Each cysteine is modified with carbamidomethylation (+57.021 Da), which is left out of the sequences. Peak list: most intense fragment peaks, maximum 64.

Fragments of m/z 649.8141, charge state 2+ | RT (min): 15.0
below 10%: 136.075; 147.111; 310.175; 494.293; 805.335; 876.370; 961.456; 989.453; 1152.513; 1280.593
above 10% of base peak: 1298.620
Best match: RMEMAADALYK (0.90)
Chemical formula: C55H91N15O17S2
Calculated mass: 1297.6159 Da
Precursor error: -1.7 ppm
Bonds covered: 4 of 10
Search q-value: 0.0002
Observed mass: 1297.614 Da
Fragment ions: {"136.08": "imm. Y", "147.11": "y1", "310.18": "y2", "494.29": "y4", "805.34": "b7", "876.37": "b8", "961.46": "a9", "989.45": "b9", "1152.51": "b10", "1298.62": "precursor"}

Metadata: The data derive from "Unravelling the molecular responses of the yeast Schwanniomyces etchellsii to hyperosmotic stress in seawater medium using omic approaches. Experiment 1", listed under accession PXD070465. Sample details: organism: Schwanniomyces etchellsii; strain: CECT 11406; material: yeast cells. Digestion enzyme: trypsin. Source instrument: TripleTOF 6600+.